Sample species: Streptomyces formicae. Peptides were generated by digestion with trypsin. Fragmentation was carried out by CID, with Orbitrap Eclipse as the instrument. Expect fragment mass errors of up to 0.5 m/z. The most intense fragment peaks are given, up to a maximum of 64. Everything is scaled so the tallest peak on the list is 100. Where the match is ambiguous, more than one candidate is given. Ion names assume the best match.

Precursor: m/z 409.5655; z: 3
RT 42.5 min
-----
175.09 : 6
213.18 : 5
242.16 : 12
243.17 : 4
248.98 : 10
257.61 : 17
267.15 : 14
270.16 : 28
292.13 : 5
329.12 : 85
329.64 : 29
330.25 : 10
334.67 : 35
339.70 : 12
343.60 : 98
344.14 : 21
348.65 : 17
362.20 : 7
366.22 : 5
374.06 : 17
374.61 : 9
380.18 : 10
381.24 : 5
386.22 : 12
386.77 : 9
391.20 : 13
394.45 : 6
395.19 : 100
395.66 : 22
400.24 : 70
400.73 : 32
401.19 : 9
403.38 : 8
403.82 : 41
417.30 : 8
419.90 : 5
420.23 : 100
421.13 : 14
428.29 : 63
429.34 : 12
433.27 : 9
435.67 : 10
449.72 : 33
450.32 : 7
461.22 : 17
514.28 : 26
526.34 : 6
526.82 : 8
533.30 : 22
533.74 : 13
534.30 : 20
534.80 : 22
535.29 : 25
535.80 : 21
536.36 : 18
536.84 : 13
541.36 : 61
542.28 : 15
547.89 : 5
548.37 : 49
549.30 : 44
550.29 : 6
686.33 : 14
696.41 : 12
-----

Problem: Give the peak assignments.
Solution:
y1 175.09
y3 329.12
y4 428.29
y5 541.36
y6 2+ 339.70
b1 420.23
b3 686.33
b3 2+ 343.60
b4 2+ 400.24
b5 2+ 449.72
b7 2+ 526.82
precursor-H2O 3+ 403.82
b1 isotope 421.13
y4 isotope 429.34
y5 isotope 542.28

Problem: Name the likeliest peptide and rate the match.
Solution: (tmtpro)-DEHLVPGR
Confidence in the match: 99%
Runners-up: none

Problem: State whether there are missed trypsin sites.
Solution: Zero missed sites.

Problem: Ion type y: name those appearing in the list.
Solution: y1, y3, y4, y5 and y6.